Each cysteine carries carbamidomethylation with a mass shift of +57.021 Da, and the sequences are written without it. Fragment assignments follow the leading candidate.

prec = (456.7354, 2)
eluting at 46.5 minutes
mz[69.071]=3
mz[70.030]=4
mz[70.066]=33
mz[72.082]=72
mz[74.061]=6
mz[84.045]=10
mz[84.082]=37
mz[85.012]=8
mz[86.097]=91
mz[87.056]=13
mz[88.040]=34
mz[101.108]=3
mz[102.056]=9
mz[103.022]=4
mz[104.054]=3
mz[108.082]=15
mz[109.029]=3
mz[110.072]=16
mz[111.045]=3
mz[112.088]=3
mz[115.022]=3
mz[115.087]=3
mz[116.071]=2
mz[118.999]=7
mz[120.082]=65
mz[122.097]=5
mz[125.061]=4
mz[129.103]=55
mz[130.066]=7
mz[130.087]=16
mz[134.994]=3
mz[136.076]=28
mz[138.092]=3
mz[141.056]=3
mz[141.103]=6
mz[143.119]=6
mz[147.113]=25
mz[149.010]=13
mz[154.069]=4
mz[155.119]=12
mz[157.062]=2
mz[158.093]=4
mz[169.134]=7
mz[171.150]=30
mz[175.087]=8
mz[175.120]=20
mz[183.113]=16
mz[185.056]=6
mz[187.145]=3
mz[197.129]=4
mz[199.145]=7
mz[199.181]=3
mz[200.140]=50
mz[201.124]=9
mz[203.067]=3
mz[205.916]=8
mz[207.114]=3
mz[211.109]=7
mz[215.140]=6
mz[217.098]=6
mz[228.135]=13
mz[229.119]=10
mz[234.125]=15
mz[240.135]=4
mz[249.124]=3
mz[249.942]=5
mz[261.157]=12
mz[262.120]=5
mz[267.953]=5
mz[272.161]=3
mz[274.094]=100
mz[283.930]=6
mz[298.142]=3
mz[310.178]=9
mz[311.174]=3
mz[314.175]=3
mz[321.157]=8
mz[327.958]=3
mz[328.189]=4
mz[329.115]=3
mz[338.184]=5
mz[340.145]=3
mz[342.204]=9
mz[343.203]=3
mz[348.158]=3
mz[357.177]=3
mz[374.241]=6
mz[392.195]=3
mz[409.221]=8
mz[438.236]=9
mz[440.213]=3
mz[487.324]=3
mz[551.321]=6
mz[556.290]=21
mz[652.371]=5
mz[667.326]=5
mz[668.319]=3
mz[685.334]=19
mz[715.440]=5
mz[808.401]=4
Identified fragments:
imm. E-H2O	84.045
imm. L/I	86.097
a1	87.056
imm. E	102.056
imm. R-NH3	112.088
imm. F	120.082
imm. Y	136.076
y1-NH3	158.093
y1	175.120
a2	200.140
b2-NH3	211.109
b2	228.135
y2-NH3	321.157
y2	338.184
int(EFA)	348.158
b3	357.177
y3-NH3	392.195
y3	409.221
y4	556.290
y5-H2O	667.326
y5	685.334
Assignment: NLEFAYR
Match confidence: 99%
Modified residues: none
Chemical formula: C42H61N11O12
Calculated monoisotopic mass: 911.4501 Da
Mass error: +6.7 ppm
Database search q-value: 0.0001
Order not fixed by the main ion series: N1-L2

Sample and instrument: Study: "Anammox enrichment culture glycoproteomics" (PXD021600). The study covers Candidatus Kuenenia stuttgartensis and Candidatus Brocadia sapporoensis. Experimental condition: material: enrichment culture biomass. enzyme=trypsin. The spectra come from Q Exactive, and fragmentation was by HCD.